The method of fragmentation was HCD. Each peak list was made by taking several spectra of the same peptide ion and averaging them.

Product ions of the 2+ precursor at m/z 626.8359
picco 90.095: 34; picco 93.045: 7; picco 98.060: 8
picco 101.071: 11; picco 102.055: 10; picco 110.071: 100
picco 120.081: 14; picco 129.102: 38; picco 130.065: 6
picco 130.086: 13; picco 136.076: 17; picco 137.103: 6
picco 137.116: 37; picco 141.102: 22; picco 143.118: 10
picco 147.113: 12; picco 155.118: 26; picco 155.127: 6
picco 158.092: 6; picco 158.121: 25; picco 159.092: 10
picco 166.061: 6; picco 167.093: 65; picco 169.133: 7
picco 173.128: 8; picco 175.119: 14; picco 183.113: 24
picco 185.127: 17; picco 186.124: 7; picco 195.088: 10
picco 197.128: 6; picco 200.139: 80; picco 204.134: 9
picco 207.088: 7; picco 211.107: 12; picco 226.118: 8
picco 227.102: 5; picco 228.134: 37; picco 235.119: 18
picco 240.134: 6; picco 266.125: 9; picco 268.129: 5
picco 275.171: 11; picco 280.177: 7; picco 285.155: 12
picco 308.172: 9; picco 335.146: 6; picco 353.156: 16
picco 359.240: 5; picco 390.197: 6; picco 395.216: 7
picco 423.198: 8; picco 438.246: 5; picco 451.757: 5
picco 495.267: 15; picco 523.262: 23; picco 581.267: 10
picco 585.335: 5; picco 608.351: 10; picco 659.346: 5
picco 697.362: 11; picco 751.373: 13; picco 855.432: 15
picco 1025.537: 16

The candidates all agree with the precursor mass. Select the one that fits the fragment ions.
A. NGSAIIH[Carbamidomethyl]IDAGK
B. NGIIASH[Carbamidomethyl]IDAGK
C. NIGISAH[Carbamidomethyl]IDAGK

Answer: C (NIGISAH[Carbamidomethyl]IDAGK). Matches among the b and y ions: 5 for A, 7 for B and 9 for C.

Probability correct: 98%
Peak annotations: 110.071 (imm. H), 200.139 (a2), 129.102 (y1-H2O), 228.134 (b2), 1025.537 (y10), 353.156 (int. SAH[Carbamidomethyl]), 855.432 (y8), 130.086 (y1-NH3), 751.373 (y7-NH3), 285.155 (b3), 211.107 (b2-NH3), 147.113 (y1), 275.171 (y3), 697.362 (y6), 204.134 (y2), 423.198 (int. H[Carbamidomethyl]ID), 186.124 (y2-H2O), 390.197 (y4), 335.146 (int. SAH[Carbamidomethyl]-H2O), 268.129 (b3-NH3)